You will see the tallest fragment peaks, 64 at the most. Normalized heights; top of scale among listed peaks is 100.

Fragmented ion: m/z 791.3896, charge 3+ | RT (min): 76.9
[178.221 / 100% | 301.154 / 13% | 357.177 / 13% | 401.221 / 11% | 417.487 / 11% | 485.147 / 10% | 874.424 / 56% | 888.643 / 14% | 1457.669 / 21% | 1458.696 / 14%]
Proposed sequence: LQDLAGGIFPEDEIPEK(+114.04)AC(+57.02)R
P(correct): 60%
Could also be: something unlisted, 40%
Measured neutral mass: 2371.147 Da
Annotated peaks: 357.177 b3, 874.424 y6, 1457.669 y11

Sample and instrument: Source organism: Homo sapiens. Enzyme: trypsin. Instrument: Orbitrap Fusion Lumos; fragmentation: HCD.